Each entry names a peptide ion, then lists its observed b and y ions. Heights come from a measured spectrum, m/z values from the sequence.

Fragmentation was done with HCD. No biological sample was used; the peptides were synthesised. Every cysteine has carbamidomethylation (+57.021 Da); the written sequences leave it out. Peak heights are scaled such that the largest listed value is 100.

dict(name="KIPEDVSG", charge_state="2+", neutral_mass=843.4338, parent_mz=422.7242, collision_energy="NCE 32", mzs=[163.071, 242.186, 292.158, 468.282, 583.309, 603.262, 682.377, 716.346], intensities=[100, 13, 3, 3, 67, 6, 12, 4], ann=["y2+", "b2+", "b5++", "b4+", "b5+", "y6+", "b6+", "y7+"])

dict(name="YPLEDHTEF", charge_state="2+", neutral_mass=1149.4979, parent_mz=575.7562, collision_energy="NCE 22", mzs=[166.086, 261.123, 295.129, 374.207, 396.177, 428.695, 445.698, 493.217, 494.225, 503.250, 533.235, 618.277, 648.262, 755.336, 777.305, 856.384, 890.389, 985.426, 987.442], intensities=[13, 16, 5, 5, 4, 6, 8, 100, 85, 2, 2, 3, 5, 11, 11, 15, 41, 12, 23], ann=["y1+", "b2+", "y2+", "b3+", "y3+", "b7++", "y7++", "b8++", "y8++", "b4+", "y4+", "b5+", "y5+", "b6+", "y6+", "b7+", "y7+", "b8+", "y8+"])

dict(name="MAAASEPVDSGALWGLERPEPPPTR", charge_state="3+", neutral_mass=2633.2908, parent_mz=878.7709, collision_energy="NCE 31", mzs=[175.119, 203.085, 274.122, 345.159, 432.191, 470.272, 475.264, 561.234, 567.325, 624.838, 696.367, 717.878, 774.420, 793.420, 809.939, 838.449, 881.965, 939.479, 949.521, 989.013, 1037.539, 1102.061, 1131.547, 1145.577, 1181.095, 1216.614, 1252.132], intensities=[4, 32, 60, 10, 4, 2, 2, 4, 59, 5, 1, 5, 5, 6, 3, 8, 38, 16, 4, 13, 100, 11, 4, 24, 8, 4, 1], ann=["y1+", "b2+", "b3+", "b4+", "b5+", "y4+", "y8++", "b6+", "y5+", "y11++", "y6+", "y12++", "y13++", "y7+", "y14++", "y15++", "y16++", "y17++", "y8+", "y18++", "y19++", "y20++", "b22++", "y21++", "y22++", "y23++", "y24++"])

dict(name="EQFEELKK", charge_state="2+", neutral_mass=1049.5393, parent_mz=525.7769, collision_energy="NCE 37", mzs=[147.113, 258.108, 275.208, 388.292, 397.226, 405.177, 517.334, 534.219, 646.377, 793.445], intensities=[47, 25, 67, 39, 14, 2, 41, 2, 55, 100], ann=["y1+", "b2+", "y2+", "y3+", "y6++", "b3+", "y4+", "b4+", "y5+", "y6+"])

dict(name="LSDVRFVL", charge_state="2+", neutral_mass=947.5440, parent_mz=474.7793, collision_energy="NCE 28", mzs=[132.102, 201.123, 286.164, 316.150, 359.698, 534.340, 571.320, 633.408, 718.388, 748.435, 817.457, 835.467], intensities=[27, 21, 3, 3, 6, 9, 8, 42, 18, 77, 24, 100], ann=["y1+", "b2+", "b5++", "b3+", "b6++", "y4+", "b5+", "y5+", "b6+", "y6+", "b7+", "y7+"])

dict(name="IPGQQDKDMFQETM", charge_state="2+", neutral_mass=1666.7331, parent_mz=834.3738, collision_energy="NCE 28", mzs=[150.058, 211.144, 251.106, 380.149, 396.224, 441.719, 508.207, 524.283, 580.774, 639.310, 644.803, 655.276, 709.324, 759.848, 767.405, 777.832, 882.432, 1013.472, 1029.438, 1144.465, 1160.541, 1272.524, 1288.599, 1417.642, 1457.604], intensities=[25, 14, 50, 7, 7, 4, 14, 11, 4, 18, 18, 7, 57, 54, 11, 100, 14, 18, 7, 7, 32, 7, 21, 14, 11], ann=["y1+", "b2+", "y2+", "y3+", "b4+", "b8++", "y4+", "b5+", "b10++", "b6+", "b11++", "y5+", "b12++", "b13++", "b7+", "y13++", "b8+", "b9+", "y8+", "y9+", "b10+", "y10+", "b11+", "b12+", "y12+"])